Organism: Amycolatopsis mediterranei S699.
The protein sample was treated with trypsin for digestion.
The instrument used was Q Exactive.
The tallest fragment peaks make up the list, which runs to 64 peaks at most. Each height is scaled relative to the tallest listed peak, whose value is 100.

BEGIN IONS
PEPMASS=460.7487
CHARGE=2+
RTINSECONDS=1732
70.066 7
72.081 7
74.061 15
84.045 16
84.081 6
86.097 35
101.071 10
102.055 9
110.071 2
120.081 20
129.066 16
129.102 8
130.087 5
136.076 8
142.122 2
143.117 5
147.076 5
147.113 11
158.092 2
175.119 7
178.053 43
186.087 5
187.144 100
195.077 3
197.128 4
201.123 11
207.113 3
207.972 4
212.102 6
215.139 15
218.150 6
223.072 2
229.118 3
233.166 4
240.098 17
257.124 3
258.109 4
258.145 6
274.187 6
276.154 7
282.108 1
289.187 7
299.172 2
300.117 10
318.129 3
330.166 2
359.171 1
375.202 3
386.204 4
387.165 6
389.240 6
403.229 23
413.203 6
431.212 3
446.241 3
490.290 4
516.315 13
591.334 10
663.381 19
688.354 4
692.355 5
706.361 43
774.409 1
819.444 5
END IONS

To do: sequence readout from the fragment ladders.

For the precursor at m/z 460.7487 in charge state 2+, the neutral mass is 919.483 Da.

y series, C-terminal residue first, counted from water plus a proton (19.018):
y1 147.113: +128.095 = K
y2 276.154: +129.041 = E
y3 389.240: +113.086 = L/I
y4 490.290: +101.050 = T
y5 591.334: +101.044 = T
y6 706.361: +115.027 = D
y7 819.444: +113.083 = L/I
Intact peptide (MH+) less the final y ion: 101.05 = T

Reading the b ions from the N-terminus, with a proton (1.007) as the start:
b2 215.139: +214.132 = possibly L/I + T
b3 330.166: +115.027 = D
b4 431.212: +101.046 = T

The peptide TLDTTLEK is the match, with a theoretical mass of 919.486 Da. The ladders do not distinguish L from I.

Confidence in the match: 0.99
Peak labels: 187.144 = a2; 706.361 = y6; 86.097 = immonium L/I; 84.045 = immonium E-H2O; 215.139 = b2; 74.061 = a1; 147.113 = y1; 201.123 = int LD-CO; 591.334 = y5; 300.117 = int DTT-H2O; 102.055 = immonium E; 129.102 = y1-H2O; 276.154 = y2; 84.081 = immonium K-NH3; 413.203 = b4-H2O; 389.240 = y3; 258.145 = y2-H2O; 819.444 = y7; 130.087 = y1-NH3; 688.354 = y6-H2O; 197.128 = b2-H2O; 490.290 = y4; 229.118 = int LD; 318.129 = int DTT; 431.212 = b4; 330.166 = b3